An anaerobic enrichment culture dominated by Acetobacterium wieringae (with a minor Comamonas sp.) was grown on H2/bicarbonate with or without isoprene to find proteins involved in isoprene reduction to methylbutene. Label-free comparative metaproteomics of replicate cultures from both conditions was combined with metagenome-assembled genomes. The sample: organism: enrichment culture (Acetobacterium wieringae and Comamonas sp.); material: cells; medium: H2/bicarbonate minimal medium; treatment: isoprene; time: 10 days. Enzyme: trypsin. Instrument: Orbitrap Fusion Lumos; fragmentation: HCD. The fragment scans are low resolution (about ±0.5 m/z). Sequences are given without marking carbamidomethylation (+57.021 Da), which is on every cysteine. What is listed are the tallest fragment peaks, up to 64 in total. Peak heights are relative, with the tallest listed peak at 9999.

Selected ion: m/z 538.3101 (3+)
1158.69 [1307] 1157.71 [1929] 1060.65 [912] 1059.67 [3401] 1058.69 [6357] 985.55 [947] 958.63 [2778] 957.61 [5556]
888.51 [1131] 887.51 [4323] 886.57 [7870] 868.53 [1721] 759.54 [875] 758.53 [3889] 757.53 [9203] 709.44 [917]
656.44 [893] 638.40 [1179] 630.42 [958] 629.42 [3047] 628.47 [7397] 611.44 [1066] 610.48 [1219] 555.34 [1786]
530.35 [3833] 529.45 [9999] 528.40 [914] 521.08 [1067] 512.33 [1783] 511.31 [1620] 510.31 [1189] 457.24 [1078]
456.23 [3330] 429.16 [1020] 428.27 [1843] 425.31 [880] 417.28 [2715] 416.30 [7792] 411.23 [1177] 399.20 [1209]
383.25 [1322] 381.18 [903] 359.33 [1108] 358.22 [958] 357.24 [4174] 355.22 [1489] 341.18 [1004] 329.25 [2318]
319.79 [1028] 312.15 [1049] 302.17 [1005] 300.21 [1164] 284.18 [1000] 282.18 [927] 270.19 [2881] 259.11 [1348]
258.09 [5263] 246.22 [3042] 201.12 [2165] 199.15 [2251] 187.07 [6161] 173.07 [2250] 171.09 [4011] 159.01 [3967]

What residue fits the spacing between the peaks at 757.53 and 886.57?
The residue matching the gap of 129.04 is glutamate (E), residue mass 129.04.

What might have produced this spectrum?
* GEAVVVTAEEVIGIVK, 0.99

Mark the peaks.
159.01: a2
187.07: b2
246.22: y2
258.09: b3
355.22: b8-H2O++
357.24: b4
358.22: b4 iso1
359.33: y3
416.30: y4
417.28: y4 iso1
428.27: a5
456.23: b5
457.24: b5 iso1
529.45: y5
530.35: y5 iso1
555.34: b6
610.48: y6-H2O
628.47: y6
629.42: y6 iso1
638.40: b7-H2O
656.44: b7
709.44: b8-H2O
757.53: y7
758.53: y7 iso1
868.53: y8-H2O
886.57: y8
887.51: y8 iso1
957.61: y9
958.63: y9 iso1
985.55: b10
1058.69: y10
1059.67: y10 iso1
1157.71: y11
1158.69: y11 iso1